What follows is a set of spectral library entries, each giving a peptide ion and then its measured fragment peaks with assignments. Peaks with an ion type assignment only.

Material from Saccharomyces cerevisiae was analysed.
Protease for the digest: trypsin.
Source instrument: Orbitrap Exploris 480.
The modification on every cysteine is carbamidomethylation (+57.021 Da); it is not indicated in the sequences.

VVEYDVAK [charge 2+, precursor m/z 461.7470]
102.055 = 58 (immonium E) | 129.102 = 163 (y1-H2O)
130.087 = 76 (y1-NH3) | 136.075 = 222 (immonium Y)
147.113 = 175 (y1) | 171.149 = 999 (a2)
199.144 = 255 (b2) | 200.139 = 52 (y2-H2O)
201.123 = 58 (y2-NH3) | 218.150 = 259 (y2)
229.119 = 75 (internal VE) | 317.218 = 132 (y3)
378.167 = 58 (internal YDV) | 390.127 = 209 (internal EYD-H2O)
408.139 = 213 (internal EYD) | 432.244 = 102 (y4)
507.207 = 131 (internal VEYD) | 595.307 = 229 (y5)
706.341 = 144 (y6-H2O) | 724.350 = 759 (y6)
823.419 = 355 (y7)
Match confidence: 0.99

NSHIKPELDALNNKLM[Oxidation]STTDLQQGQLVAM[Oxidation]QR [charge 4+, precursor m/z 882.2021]
101.071 = 331 (immonium Q) | 186.087 = 154 (internal QG)
303.178 = 198 (y2) | 321.129 = 118 (b3-H2O)
339.144 = 192 (b3) | 450.213 = 123 (y3)
452.227 = 250 (b4) | 521.251 = 519 (y4)
553.288 = 171 (b10 2+) | 556.322 = 126 (y5-CH4SO)
580.321 = 228 (b5) | 620.320 = 660 (y5)
733.402 = 405 (y6) | 747.046 = 239 (b20 3+)
844.461 = 139 (b15 2+) | 861.462 = 119 (y7)
917.985 = 134 (b16 2+) | 918.474 = 999 (y8)
919.497 = 357 (b8) | 982.542 = 151 (y9-CH4SO)
1046.541 = 291 (y9) | 1120.059 = 367 (b20 2+)
1176.593 = 139 (b21 2+) | 1177.098 = 379 (b21 2+ iso1)
Match confidence: 0.99

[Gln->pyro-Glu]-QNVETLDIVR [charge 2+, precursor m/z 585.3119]
102.055 = 78 (immonium E) | 175.119 = 281 (y1)
201.122 = 67 (internal VE-CO) | 226.083 = 156 (b2)
229.120 = 117 (internal VE) | 257.161 = 57 (y2-NH3)
274.189 = 139 (y2) | 297.156 = 397 (a3)
325.150 = 304 (b3) | 387.271 = 224 (y3)
454.192 = 84 (b4) | 502.298 = 515 (y4)
537.226 = 100 (b5-H2O) | 615.381 = 496 (y5)
716.429 = 999 (y6) | 827.459 = 320 (y7-H2O)
845.475 = 683 (y7)
Match confidence: 0.99

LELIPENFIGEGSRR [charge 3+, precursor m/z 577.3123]
102.055 = 40 (immonium E) | 112.088 = 26 (immonium R-NH3)
120.081 = 52 (immonium F) | 175.119 = 81 (y1)
199.108 = 30 (internal PE-CO) | 215.139 = 219 (a2)
227.102 = 36 (internal PE) | 243.134 = 440 (b2)
356.218 = 153 (b3) | 518.269 = 96 (y9 2+)
582.791 = 42 (y10 2+) | 622.313 = 39 (y11-H2O 2+)
622.806 = 123 (y11-NH3 2+) | 631.318 = 999 (y11 2+)
644.309 = 36 (y6-NH3) | 687.862 = 135 (y12 2+)
735.895 = 23 (y13-NH3 2+) | 744.401 = 269 (y13 2+)
799.912 = 33 (y14-H2O 2+) | 800.416 = 48 (y14-NH3 2+)
808.919 = 98 (y14 2+) | 1261.628 = 34 (y11)
Match confidence: 0.99

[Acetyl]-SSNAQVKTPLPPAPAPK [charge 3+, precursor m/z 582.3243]
102.055 = 60 (a1) | 129.102 = 222 (y1-H2O)
130.050 = 61 (b1) | 130.087 = 42 (y1-NH3)
147.113 = 86 (y1) | 169.097 = 55 (internal PA)
184.073 = 30 (internal SN-H2O) | 199.072 = 38 (b2-H2O)
202.083 = 34 (internal SN) | 226.154 = 36 (y2-H2O)
228.173 = 30 (internal VK) | 242.150 = 67 (y5 2+)
244.165 = 198 (y2) | 266.149 = 43 (internal PPA)
290.677 = 75 (y6 2+) | 313.114 = 46 (b3-H2O)
331.123 = 50 (b3) | 337.187 = 76 (internal PAPA)
339.203 = 532 (y7 2+) | 379.195 = 39 (b7 2+)
384.152 = 57 (b4-H2O) | 402.162 = 153 (b4)
412.257 = 216 (y4) | 434.240 = 124 (internal PPAPA)
483.293 = 76 (y5) | 513.194 = 46 (b5-NH3)
530.219 = 90 (b5) | 573.337 = 30 (internal PLPPAP)
580.345 = 420 (y6) | 612.267 = 32 (b6-NH3)
629.292 = 134 (b6) | 677.398 = 999 (y7)
790.481 = 31 (y8) | 840.419 = 150 (b8-H2O)
858.430 = 276 (b8) | 887.538 = 95 (y9)
1068.567 = 69 (b10)
Match confidence: 0.99

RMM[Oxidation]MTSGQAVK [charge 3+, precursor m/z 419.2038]
101.071 = 135 (immonium Q) | 104.053 = 587 (immonium M)
129.102 = 350 (y1-H2O) | 130.087 = 254 (y1-NH3)
136.063 = 50 (b2-NH3 2+) | 145.061 = 68 (internal SG)
147.113 = 424 (y1) | 186.088 = 86 (internal GQ)
218.096 = 564 (b3 2+) | 246.182 = 173 (y2)
257.125 = 97 (internal GQA) | 260.155 = 58 (a2)
273.118 = 181 (internal SGQ) | 288.148 = 371 (b2)
317.216 = 156 (y3) | 334.139 = 65 (b5 2+)
344.156 = 261 (internal SGQA) | 371.186 = 156 (b3-CH4SO)
413.202 = 52 (precursor-H2O 3+) | 435.184 = 999 (b3)
502.223 = 62 (b4-CH4SO) | 502.301 = 275 (y5)
538.230 = 267 (a4) | 566.227 = 291 (b4)
589.331 = 749 (y6) | 690.378 = 257 (y7)
Match confidence: 0.90
Next best: RM[Oxidation]MMTSGQAVK - 0.05